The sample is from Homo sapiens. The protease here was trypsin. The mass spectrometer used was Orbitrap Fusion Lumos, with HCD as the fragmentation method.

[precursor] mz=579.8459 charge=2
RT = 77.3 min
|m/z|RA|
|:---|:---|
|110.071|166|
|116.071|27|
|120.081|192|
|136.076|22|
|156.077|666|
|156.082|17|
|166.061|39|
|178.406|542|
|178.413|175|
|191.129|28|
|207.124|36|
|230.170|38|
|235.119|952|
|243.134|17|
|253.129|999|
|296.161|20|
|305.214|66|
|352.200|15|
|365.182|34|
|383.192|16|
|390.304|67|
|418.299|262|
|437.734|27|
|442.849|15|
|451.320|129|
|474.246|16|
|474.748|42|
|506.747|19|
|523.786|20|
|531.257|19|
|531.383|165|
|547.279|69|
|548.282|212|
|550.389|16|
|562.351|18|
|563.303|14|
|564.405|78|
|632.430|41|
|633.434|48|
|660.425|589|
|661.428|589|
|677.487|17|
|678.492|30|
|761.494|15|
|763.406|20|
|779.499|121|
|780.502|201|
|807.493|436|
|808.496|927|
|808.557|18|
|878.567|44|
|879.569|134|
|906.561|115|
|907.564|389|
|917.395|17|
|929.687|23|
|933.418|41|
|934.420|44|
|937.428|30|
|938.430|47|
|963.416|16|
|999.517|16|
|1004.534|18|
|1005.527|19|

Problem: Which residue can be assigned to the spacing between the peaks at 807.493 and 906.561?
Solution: Observed 99.068, residue mass 99.068, matched to valine (V).

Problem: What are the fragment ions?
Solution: 156.08 = y1 +H, 253.13 = y2 +P, 352.20 = y3 +V, 418.30 = b1 +(tmtpro)-L, 531.38 = b2 +L, 660.43 = b3 +E, 807.49 = b4 +F, 906.56 = b5 +V, 235.12 = y2-H2O, 390.30 = a1, 632.43 = a3, 779.50 = a4, 878.57 = a5, 243.13 = LE internal, 110.07 = Imm-H, 120.08 = Imm-F, 305.21 = cleaved tag

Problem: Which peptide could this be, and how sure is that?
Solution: (tmtpro)-LLEFVPH
Probability correct: 98%